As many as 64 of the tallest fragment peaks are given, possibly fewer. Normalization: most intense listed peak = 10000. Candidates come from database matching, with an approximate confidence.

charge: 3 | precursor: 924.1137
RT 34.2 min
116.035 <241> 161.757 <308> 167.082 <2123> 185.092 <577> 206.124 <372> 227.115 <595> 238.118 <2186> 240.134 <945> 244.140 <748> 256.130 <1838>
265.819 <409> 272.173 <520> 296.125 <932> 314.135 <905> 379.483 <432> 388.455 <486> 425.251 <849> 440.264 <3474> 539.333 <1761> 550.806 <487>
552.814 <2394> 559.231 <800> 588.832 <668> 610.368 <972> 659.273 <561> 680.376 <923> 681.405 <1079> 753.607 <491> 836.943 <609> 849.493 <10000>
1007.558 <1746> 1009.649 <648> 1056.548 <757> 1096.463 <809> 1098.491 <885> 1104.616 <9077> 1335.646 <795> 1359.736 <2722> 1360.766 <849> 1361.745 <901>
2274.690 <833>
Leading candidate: [+43.0058]-SRPC[+57.0215]DPSGPTPSEPSAPSAPAAAVPAPR
Conf.: fairly high
Modifications: carbamylation on the N-terminus and carbamidomethylation on C4 | Chemical formula: C116H184N36O41S | Theoretical neutral mass: 2769.3140 Da | Error: +1.9 ppm | From protein: Heparan sulfate glucosamine 3-O-sulfotransferase 2 (HS3ST2, Q9Y278) | Protein positions: 70-97 | Species: Homo sapiens
Peak assignments:
116.035 <241>[unknown] 161.757 <308>[unknown] 167.082 <2123>[internal PS-H2O] 185.092 <577>[internal PS] 206.124 <372>[unknown] 227.115 <595>[unknown] 238.118 <2186>[internal GPT-H2O] 240.134 <945>[internal APA] 244.140 <748>[unknown] 256.130 <1838>[internal GPT]
265.819 <409>[unknown] 272.173 <520>[y2] 296.125 <932>[internal PSE-H2O] 314.135 <905>[internal PSE] 379.483 <432>[unknown] 388.455 <486>[unknown] 425.251 <849>[y9++] 440.264 <3474>[y4] 539.333 <1761>[y5] 550.806 <487>[unknown]
552.814 <2394>[y12++] 559.231 <800>[unknown] 588.832 <668>[unknown] 610.368 <972>[y6] 659.273 <561>[unknown] 680.376 <923>[y15++] 681.405 <1079>[y7] 753.607 <491>[unknown] 836.943 <609>[y18++] 849.493 <10000>[y9]
1007.558 <1746>[y11] 1009.649 <648>[unknown] 1056.548 <757>[y23++] 1096.463 <809>[unknown] 1098.491 <885>[unknown] 1104.616 <9077>[y12] 1335.646 <795>[unknown] 1359.736 <2722>[y15] 1360.766 <849>[unknown] 1361.745 <901>[unknown]
2274.690 <833>[unknown]

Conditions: Derived from Homo sapiens. The proteins underwent trypsin digestion. Ions fragmented via HCD.